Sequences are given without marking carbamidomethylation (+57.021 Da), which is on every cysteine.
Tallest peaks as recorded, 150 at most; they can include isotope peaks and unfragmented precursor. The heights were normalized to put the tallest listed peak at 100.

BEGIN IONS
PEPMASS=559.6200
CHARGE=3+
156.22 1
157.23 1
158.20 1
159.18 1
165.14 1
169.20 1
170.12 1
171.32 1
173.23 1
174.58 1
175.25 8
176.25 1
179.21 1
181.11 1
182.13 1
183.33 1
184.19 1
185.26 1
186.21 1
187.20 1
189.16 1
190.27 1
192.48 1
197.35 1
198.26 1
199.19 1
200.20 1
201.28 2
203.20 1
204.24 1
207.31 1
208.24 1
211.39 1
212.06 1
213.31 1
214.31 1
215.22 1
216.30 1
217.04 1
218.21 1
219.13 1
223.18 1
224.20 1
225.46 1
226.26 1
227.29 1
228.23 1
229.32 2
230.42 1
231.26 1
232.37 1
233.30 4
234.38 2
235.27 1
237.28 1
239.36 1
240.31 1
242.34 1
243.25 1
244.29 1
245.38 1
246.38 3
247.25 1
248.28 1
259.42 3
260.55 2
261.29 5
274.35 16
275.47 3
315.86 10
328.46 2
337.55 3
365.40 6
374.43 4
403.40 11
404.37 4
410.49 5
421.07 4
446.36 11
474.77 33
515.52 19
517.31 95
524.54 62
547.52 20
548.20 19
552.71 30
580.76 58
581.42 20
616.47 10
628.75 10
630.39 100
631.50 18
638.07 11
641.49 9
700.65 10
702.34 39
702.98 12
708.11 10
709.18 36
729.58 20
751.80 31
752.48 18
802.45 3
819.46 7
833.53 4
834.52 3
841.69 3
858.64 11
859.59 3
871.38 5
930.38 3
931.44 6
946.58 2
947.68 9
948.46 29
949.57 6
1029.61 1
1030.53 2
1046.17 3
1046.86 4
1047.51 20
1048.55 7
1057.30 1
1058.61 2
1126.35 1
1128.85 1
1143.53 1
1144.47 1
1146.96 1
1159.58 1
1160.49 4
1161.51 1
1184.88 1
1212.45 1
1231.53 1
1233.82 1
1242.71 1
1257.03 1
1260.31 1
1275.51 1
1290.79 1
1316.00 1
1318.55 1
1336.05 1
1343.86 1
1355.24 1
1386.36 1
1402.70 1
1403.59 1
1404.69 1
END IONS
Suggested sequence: LFNASSAQEVLNEVR
Certainty: 0.90
Precursor mass error: -8.8 ppm
Intensity explained: 72%
Backbone bonds with an ion: 9 of 14
Protein: Ribulose bisphosphate carboxylase small subunit (cbbS, Q44178)
Location: 60-74
Precursor neutral mass: 1675.838 Da
Specificity: one end was not made by the enzyme
Annotated peaks:
175.25 → y1+
274.35 → y2+
403.40 → y3+
517.31 → y4+
259.42 → y4++
630.39 → y5+
315.86 → y5++
729.58 → y6+
365.40 → y6++
858.64 → y7+
616.47 → y11++
709.18 → y13++
261.29 → b2+
446.36 → b4+
819.46 → b8+
410.49 → b8++
948.46 → b9+
474.77 → b9++
1047.51 → b10+
524.54 → b10++
580.76 → b11++
638.07 → b12++
702.34 → b13++
751.80 → b14++
421.07 → y7-H2O++
802.45 → b8-NH3+
931.44 → b9-NH3+
233.30 → a2+
515.52 → b10-H2O++ or b5-H2O+
631.50 → y5+ isotope
859.59 → y7+ isotope
949.57 → b9+ isotope
1048.55 → b10+ isotope

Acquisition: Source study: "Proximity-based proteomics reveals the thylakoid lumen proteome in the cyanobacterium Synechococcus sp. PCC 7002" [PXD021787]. The study's record names Synechococcus sp. and Picosynechococcus sp. PCC 7002. APEX2 proximity labelling was used to map the thylakoid lumen proteome of the cyanobacterium Synechococcus sp. PCC 7002. Biotinylated proteins from cells expressing lumen-targeted PsbU-APEX2 were compared with those from cells expressing cytoplasmic GFP-APEX2 (two independent samples each) by label-free proteomics. Experimental condition: strain: PCC 7002; material: cells; medium: A+ medium, 37 °C, continuous light; treatment: biotin-phenol 2.5 mM 30 min then H2O2 10 mM 1 min (APEX2 labelling); extract: streptavidin enrichment of biotinylated proteins, on-bead trypsin digest. Protein digestion was performed with trypsin. Spectrometer: Q Exactive HF-X. The fragment scans are low resolution (about ±0.5 m/z).